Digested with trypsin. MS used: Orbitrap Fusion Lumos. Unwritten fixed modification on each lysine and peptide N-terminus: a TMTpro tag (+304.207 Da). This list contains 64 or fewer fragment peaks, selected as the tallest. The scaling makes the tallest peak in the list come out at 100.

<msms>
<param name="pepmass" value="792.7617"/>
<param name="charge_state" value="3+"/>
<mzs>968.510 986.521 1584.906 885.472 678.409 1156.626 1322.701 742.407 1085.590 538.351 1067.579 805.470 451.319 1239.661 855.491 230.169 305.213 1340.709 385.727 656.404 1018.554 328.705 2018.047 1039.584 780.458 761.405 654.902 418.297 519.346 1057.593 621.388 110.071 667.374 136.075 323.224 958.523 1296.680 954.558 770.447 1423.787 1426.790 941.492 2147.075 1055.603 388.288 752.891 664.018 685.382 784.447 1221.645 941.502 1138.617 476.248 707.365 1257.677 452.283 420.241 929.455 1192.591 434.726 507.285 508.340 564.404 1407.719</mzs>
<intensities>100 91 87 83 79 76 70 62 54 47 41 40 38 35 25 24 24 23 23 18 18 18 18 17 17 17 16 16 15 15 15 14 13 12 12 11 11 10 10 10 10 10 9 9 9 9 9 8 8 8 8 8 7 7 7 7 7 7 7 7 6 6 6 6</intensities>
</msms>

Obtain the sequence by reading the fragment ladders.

The precursor appears at m/z 792.7617 with charge 3+; its neutral mass is 2375.263 Da.

y series from the C-terminal end, starting value H2O + H+ (19.018):
y1 451.319: +432.301 = K(+304.21)
y2 538.351: +87.032 = S
y3 685.382: +147.031 = M(+15.99)
y4 742.407: +57.025 = G
y5 855.491: +113.084 = L/I
y6 1018.554: +163.063 = Y
Last y -> MH+ (whole peptide): 1357.72 = an open gap

b-ion series, N-terminus onward, starting at 1.007 (a proton):
b1 418.297: +417.290 = L/I with the terminal +304.21
b2 519.346: +101.049 = T
b3 656.404: +137.058 = H
b4 770.447: +114.043 = N
b5 885.472: +115.025 = D
b6 986.521: +101.049 = T
b7 1085.590: +99.069 = V
b8 1156.626: +71.036 = A
b9 1257.677: +101.051 = T

From b 1257.677, y 1018.554 and the neutral mass: 101.05 = T

Spectrum assigned to LTHNDTVATTYLGM(+15.99)SK (calc. 2375.265 Da). Note that the steps do not separate L from I.

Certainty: secure
Interpreted peaks: 110.071 -> H immonium, 136.075 -> Y immonium, 305.213 -> tag ion, 328.705 -> b3^2+, 385.727 -> b4^2+, 418.297 -> b1, 434.726 -> b5-NH3^2+, 451.319 -> y1, 519.346 -> b2, 538.351 -> y2, 621.388 -> y3-CH4SO, 656.404 -> b3, 667.374 -> y3-H2O, 678.409 -> y4-CH4SO, 685.382 -> y3, 742.407 -> y4, 770.447 -> b4, 855.491 -> y5, 885.472 -> b5, 954.558 -> y6-CH4SO, 958.523 -> a6, 968.510 -> b6-H2O, 986.521 -> b6, 1018.554 -> y6, 1055.603 -> y7-CH4SO, 1057.593 -> a7, 1067.579 -> b7-H2O, 1085.590 -> b7, 1138.617 -> b8-H2O, 1156.626 -> b8, 1239.661 -> b9-H2O, 1257.677 -> b9, 1340.709 -> b10-H2O